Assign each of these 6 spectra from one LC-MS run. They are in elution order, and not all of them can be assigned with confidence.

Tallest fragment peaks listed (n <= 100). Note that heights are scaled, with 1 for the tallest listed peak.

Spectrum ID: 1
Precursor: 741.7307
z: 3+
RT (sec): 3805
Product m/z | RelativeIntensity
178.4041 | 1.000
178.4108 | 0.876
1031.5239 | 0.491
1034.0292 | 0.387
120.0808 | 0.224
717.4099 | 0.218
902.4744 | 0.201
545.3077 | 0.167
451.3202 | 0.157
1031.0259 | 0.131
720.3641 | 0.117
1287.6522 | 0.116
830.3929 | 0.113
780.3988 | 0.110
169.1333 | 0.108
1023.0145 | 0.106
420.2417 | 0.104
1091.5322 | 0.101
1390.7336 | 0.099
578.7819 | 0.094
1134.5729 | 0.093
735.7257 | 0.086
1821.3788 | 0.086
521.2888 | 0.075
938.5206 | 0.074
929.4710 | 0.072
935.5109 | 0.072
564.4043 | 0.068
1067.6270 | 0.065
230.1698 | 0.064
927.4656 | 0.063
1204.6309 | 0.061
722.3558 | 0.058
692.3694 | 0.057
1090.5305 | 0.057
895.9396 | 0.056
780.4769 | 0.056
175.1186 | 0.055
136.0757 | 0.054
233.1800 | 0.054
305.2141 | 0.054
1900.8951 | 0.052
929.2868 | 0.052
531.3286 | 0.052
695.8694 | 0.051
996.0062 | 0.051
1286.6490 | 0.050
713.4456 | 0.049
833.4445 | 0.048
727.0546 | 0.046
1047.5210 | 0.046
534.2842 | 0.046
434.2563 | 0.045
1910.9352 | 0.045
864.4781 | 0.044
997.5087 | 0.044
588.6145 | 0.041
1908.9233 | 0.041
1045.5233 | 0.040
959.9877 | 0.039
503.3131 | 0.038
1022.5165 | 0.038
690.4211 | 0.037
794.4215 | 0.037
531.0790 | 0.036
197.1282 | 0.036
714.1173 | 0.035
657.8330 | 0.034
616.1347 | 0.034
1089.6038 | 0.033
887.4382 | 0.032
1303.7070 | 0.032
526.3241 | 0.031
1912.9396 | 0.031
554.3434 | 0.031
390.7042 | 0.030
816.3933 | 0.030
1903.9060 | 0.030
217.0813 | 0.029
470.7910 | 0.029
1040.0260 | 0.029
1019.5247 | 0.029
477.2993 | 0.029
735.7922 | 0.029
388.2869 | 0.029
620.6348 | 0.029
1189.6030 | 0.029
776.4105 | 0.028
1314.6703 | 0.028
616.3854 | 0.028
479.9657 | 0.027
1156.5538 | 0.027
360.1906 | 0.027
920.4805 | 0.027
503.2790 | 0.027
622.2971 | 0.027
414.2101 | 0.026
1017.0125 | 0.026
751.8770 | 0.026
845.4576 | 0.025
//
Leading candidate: [TMTpro]-DNWISVDSVTSEIK[TMTpro] with a sodium ion in place of a proton (+21.982 Da) (unlocalised) [90%]
From protein: Desmoglein-2 (DSG2, Q14126)
Peak labels:
305.2141: intact tag
420.2417: b1
451.3202: y1
534.2842: b2
564.4043: y2
692.3694: a3
695.8694: y10²⁺
720.3641: b3
735.7257: precursor-H2O³⁺
780.4769: y4
833.4445: b4
845.4576: y12²⁺
902.4744: y13²⁺
920.4805: b5
1067.6270: y7
1156.5538: b7
1204.6309: y8
1303.7070: y9
1390.7336: y10

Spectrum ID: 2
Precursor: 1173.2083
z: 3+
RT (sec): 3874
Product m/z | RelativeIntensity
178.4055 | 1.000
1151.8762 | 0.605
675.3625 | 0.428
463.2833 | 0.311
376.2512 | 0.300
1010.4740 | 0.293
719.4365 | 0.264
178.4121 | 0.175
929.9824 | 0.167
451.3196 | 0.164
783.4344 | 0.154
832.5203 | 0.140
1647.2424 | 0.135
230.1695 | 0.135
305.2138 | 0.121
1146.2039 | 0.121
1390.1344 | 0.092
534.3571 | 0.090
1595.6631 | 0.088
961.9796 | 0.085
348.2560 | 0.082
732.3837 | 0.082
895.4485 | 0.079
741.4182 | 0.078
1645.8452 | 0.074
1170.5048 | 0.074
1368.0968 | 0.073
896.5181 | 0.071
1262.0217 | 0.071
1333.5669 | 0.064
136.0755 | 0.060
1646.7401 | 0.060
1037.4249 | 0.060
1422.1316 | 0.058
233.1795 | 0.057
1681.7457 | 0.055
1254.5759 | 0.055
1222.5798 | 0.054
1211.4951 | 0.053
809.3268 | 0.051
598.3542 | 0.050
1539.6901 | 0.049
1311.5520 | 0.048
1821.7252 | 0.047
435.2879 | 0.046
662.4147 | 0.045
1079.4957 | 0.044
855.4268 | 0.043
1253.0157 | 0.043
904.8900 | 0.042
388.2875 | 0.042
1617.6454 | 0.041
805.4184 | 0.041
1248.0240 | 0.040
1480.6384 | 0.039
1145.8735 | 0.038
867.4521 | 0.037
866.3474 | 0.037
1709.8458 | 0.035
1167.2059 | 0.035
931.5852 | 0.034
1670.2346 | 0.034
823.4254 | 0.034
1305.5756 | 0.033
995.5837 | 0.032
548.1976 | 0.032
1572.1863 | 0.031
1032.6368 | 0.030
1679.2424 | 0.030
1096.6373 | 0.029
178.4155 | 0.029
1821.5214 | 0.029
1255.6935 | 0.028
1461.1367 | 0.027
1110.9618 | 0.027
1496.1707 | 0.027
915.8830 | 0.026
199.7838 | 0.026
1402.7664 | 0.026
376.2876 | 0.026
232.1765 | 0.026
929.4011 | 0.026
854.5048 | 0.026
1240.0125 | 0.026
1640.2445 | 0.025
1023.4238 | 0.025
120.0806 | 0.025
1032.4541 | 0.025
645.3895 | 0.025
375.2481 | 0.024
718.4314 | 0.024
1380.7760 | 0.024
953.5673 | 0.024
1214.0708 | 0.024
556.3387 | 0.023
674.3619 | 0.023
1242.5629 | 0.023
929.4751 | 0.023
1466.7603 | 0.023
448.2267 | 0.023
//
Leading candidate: [TMTpro]-ASPDGYDC[Carbamidomethyl]YFDNVGGEFSNTVIGQM[Oxidation]K[TMTpro] and a sodium ion in place of a proton (+21.982 Da), position not fixed by the fragments [90%]
From protein: Prostaglandin reductase 1 (PTGR1, Q14914)
Peak labels:
120.0806: immonium F
136.0755: immonium Y
305.2138: intact tag
348.2560: a1
376.2512: b1
435.2879: a2
451.3196: y1
463.2833: b2
534.3571: y2-CH4SO
548.1976: PDGYD internal
598.3542: y2
662.4147: y3-CH4SO
675.3625: b4
719.4365: y4-CH4SO
732.3837: b5
783.4344: y4
823.4254: y13-CH4SO²⁺
832.5203: y5-CH4SO
855.4268: y13²⁺
867.4521: a6
895.4485: b6
896.5181: y5
929.9824: y15-CH4SO²⁺
931.5852: y6-CH4SO
961.9796: y15²⁺
995.5837: y6
1010.4740: b7
1032.6368: y7-CH4SO
1096.6373: y7
1151.8762: precursor-CH4SO³⁺
1167.2059: precursor-H2O³⁺
1170.5048: b8
1222.5798: y19-CH4SO²⁺
1254.5759: y19²⁺
1305.5756: a9
1333.5669: b9
1380.7760: y10-CH4SO
1390.1344: y22-CH4SO²⁺
1422.1316: y22²⁺
1480.6384: b10
1595.6631: b11
1645.8452: y13-CH4SO
1709.8458: y13

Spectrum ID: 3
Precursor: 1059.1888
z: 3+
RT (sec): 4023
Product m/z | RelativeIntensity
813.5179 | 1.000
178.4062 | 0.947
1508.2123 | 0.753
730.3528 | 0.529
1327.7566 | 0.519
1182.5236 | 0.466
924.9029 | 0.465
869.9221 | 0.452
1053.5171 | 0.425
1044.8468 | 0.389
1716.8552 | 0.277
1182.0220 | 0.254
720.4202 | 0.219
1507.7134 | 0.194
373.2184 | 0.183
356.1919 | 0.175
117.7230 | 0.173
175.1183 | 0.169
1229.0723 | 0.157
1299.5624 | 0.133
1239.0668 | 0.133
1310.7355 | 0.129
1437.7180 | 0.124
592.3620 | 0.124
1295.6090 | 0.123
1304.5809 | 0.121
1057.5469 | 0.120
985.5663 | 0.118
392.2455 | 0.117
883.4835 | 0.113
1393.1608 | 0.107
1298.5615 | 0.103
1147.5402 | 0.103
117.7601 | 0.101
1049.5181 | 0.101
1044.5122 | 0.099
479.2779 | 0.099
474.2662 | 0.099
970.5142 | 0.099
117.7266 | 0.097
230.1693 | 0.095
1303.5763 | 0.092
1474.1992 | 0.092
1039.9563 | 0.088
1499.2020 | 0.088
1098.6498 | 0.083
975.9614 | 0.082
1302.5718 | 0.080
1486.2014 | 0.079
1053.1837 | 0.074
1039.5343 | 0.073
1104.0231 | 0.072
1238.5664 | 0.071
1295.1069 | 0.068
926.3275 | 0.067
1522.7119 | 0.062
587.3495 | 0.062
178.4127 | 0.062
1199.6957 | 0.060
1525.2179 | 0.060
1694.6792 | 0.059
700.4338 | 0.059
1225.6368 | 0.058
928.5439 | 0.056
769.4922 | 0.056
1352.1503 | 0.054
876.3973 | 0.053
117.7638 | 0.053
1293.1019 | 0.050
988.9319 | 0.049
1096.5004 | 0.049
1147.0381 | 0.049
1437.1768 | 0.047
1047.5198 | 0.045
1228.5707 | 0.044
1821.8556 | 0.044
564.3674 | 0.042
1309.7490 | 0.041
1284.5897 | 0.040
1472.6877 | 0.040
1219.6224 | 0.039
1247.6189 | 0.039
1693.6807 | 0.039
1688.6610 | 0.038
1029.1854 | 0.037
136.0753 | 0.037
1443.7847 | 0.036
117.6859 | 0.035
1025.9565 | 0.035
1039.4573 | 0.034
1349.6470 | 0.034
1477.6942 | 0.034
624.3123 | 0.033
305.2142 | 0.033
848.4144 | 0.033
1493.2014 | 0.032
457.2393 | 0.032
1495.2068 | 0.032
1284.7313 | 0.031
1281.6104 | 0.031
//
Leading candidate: [TMTpro]-SSLQYSSPAPDGC[Carbamidomethyl]GDQTLGDLLLTPTR + a sodium ion in place of a proton (+21.982 Da) (site open) [90%]
From protein: Trifunctional purine biosynthetic protein adenosine-3 (GART, P22102)
Peak labels:
136.0753: immonium Y
175.1183: y1
305.2142: intact tag
356.1919: y3-NH3
373.2184: y3
392.2455: b1
457.2393: y4-NH3
474.2662: y4
479.2779: b2
564.3674: a3
587.3495: y5
592.3620: b3
700.4338: y6
720.4202: b4
813.5179: y7
883.4835: b5
928.5439: y8
970.5142: b6
975.9614: y18²⁺
985.5663: y9
1039.5343: b7-H2O
1053.1837: precursor-H2O³⁺
1053.5171: precursor-NH3³⁺
1057.5469: b7
1098.6498: y10
1147.0381: y22²⁺
1147.5402: y22²⁺ 13C
1199.6957: y11
1225.6368: b9
1228.5707: y23²⁺
1309.7490: y12-H2O
1310.7355: y12-NH3
1327.7566: y12
1716.8552: y16

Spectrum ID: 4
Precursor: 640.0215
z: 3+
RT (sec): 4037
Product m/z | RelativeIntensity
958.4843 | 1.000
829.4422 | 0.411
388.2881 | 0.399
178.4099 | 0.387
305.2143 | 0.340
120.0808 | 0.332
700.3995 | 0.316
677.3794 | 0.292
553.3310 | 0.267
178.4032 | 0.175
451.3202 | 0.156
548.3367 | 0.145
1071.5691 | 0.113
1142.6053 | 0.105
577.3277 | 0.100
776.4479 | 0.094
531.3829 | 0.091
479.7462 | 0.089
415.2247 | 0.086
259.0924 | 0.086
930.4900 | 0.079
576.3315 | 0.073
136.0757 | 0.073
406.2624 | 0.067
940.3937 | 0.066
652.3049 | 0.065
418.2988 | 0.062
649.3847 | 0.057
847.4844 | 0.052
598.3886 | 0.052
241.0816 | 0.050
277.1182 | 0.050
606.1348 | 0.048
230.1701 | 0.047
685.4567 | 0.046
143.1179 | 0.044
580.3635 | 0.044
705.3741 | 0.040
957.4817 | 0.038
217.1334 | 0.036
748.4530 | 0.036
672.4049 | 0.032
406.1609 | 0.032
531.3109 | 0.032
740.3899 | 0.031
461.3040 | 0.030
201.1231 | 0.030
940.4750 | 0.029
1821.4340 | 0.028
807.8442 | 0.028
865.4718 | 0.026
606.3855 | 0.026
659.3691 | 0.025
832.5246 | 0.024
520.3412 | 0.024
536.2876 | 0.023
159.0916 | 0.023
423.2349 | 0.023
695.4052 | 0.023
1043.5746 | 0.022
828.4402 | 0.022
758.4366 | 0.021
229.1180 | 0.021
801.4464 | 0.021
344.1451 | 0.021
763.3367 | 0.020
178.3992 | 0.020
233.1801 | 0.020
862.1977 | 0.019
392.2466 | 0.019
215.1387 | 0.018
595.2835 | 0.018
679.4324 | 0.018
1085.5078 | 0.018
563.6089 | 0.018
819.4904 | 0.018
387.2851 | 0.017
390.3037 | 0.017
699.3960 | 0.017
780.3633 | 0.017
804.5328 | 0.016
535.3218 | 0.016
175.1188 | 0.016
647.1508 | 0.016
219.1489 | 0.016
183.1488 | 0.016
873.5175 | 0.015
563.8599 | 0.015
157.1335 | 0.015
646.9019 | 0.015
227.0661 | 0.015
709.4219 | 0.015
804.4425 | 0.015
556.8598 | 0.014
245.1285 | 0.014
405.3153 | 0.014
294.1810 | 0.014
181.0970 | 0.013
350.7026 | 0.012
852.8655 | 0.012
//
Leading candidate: [TMTpro]-TFFEELAVED[Dehydrated]K[TMTpro] [90%]
Molecular formula: C77[13C]14H138N14[15N]4O26
Explained intensity: 58%
Cleavages seen: 10 of 10
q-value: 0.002
From protein: ATP-binding cassette sub-family F member 1 (ABCF1, Q8NE71)
Peak labels:
120.0808: immonium F
201.1231: VE-CO internal
227.0661: ED[Dehydrated] internal
229.1180: VE internal
241.0816: EE-H2O internal
259.0924: EE internal
277.1182: FE internal
305.2143: intact tag
406.1609: FEE internal
406.2624: b1
451.3202: y1
531.3109: y2-NH3
535.3218: b2-H2O
548.3367: y2
553.3310: b2
659.3691: y3-H2O
672.4049: a3
677.3794: y3
700.3995: b3
758.4366: y4-H2O
776.4479: y4
801.4464: a4
829.4422: b4
847.4844: y5
930.4900: a5
940.4750: b5-H2O
958.4843: b5
1043.5746: a6
1071.5691: b6
1142.6053: b7

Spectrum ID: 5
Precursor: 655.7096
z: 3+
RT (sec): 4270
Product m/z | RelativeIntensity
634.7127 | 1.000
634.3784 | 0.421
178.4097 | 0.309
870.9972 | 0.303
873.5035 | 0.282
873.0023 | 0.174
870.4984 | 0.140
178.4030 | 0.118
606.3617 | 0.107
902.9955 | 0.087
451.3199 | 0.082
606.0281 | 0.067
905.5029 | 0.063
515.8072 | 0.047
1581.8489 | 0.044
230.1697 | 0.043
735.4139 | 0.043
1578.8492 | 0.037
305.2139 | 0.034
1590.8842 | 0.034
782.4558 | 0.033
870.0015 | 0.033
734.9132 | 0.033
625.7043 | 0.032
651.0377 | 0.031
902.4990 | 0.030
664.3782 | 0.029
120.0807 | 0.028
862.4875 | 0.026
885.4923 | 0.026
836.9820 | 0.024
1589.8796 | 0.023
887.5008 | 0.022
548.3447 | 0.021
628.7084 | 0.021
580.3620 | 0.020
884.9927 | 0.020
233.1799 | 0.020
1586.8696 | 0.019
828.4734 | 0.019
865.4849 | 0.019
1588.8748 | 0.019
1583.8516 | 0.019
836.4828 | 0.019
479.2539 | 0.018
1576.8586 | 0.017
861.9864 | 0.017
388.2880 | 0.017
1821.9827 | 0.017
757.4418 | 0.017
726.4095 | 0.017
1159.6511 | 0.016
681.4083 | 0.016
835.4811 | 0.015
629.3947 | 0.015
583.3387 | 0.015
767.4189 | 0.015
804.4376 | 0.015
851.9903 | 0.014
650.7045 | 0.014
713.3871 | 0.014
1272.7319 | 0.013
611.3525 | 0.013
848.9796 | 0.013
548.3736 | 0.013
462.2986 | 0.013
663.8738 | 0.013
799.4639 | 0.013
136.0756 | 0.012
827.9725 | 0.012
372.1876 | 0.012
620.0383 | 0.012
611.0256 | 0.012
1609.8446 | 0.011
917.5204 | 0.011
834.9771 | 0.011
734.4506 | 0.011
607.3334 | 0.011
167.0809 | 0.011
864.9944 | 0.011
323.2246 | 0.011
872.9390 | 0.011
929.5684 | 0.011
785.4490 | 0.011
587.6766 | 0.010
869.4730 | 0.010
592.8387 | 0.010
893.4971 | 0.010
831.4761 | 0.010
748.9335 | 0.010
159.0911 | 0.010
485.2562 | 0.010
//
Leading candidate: not identified

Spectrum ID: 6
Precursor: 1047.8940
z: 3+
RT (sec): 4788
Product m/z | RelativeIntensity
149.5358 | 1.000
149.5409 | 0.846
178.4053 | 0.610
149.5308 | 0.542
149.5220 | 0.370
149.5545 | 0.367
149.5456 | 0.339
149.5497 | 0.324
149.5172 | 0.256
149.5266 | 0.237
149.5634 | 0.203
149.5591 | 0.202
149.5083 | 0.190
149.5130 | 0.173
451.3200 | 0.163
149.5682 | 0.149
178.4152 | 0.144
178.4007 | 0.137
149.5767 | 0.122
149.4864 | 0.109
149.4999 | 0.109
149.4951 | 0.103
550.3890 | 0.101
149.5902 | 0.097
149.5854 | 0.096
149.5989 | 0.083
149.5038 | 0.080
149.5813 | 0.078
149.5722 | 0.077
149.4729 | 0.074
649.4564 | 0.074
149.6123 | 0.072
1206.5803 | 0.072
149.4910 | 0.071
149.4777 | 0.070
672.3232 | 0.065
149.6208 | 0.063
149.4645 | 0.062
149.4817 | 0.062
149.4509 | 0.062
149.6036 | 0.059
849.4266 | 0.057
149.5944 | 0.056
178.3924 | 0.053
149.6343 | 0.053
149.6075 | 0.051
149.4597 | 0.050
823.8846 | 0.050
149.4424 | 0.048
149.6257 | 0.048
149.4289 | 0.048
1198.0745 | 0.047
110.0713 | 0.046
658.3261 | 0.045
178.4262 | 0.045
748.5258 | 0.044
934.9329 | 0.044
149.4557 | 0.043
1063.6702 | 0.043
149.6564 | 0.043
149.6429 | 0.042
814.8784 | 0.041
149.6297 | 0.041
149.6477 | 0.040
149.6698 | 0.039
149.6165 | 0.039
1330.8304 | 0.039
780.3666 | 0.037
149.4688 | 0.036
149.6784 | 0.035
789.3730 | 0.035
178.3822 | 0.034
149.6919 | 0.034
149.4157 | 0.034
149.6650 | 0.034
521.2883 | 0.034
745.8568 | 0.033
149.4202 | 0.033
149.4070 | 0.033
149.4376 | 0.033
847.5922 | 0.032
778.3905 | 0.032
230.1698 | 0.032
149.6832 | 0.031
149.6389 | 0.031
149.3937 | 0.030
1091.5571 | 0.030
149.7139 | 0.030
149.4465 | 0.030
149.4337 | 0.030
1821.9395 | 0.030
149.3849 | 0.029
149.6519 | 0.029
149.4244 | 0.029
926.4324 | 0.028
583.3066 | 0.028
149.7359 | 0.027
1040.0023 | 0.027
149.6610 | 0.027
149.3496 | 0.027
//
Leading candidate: [TMTpro]-TDEQALEDHFSSFGPISEVVVVK[TMTpro] [90%]
Molecular formula: C129[13C]14H223N29[15N]4O45
Explained intensity: 10%
Cleavages seen: 16 of 22
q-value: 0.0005
From protein: RNA-binding protein 3 (RBM3, P98179)
Peak labels:
110.0713: immonium H
451.3200: y1
521.2883: b2
550.3890: y2
649.4564: y3
672.3232: b9²⁺
745.8568: b10²⁺
748.5258: y4
778.3905: b4
780.3666: b11-H2O²⁺
789.3730: b11²⁺
823.8846: b12-H2O²⁺
847.5922: y5
849.4266: b5
934.9329: b14²⁺
1040.0023: b16²⁺
1063.6702: y7
1091.5571: b7
1206.5803: b8
1330.8304: y10

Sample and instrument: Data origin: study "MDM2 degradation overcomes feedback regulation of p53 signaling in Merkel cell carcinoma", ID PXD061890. The sample comes from Homo sapiens. Digestion: trypsin. Acquisition: HCD on Orbitrap Fusion Lumos.